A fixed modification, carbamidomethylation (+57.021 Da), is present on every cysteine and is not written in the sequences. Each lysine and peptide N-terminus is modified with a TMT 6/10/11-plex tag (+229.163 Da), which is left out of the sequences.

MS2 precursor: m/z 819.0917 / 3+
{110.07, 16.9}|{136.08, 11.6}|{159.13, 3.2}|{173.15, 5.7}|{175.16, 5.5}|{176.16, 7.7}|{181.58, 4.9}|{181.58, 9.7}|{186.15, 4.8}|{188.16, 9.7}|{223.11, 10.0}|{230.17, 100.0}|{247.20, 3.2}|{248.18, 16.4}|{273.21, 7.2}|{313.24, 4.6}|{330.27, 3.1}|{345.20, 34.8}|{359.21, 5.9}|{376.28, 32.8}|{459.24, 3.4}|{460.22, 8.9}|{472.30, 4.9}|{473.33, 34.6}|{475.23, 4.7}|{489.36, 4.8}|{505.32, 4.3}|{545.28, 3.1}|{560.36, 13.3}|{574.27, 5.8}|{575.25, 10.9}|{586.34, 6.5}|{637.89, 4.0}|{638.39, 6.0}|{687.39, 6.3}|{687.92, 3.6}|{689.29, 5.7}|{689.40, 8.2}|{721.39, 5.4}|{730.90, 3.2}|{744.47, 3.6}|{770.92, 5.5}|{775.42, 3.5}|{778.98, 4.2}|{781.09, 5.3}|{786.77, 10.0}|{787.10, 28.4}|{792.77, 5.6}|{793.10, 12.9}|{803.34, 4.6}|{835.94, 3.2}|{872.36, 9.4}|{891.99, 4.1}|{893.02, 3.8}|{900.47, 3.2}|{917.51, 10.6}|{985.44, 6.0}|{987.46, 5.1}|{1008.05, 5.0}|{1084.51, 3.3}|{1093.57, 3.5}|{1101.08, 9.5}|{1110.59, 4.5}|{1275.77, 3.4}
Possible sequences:
1. NDDNNS[Phospho]IVKVEESPK, 0.98
Modified residues: phosphorylation on S6
Error: -3.2 ppm
Share of listed intensity explained: 36%
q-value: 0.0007
Source protein: P-type sodium-transporting ATPase4 (ATP4, A0A143ZZK9)
Location: 98-112
Stretches of unproven order: N1-D2, N4-V8, V10-E11
Peak annotations:
ion	m/z
intact tag	230.17
y2	473.33
y1	376.28
y3	560.36
y6	917.51
y4	689.40
y7++ 13C	638.39
b3	574.27
y7++	637.89
b2	459.24

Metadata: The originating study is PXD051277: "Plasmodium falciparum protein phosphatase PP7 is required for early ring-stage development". The specimen is from Plasmodium falciparum 3D7. Experimental condition: strain: 3D7 DiCre PP7-HA:loxP; material: schizonts (saponin-lysed parasite pellet); medium: RPMI 1640 with Albumax II in human erythrocytes; extract: SMOAC phosphopeptide enrichment, basic reversed-phase fractionation; tmt channels: vehicle (DMSO) vs rapamycin-induced PP7 disruption, 5 each; fraction: fraction 4. The proteins were cleaved with trypsin. Note that the data were acquired on Orbitrap Eclipse with HCD fragmentation.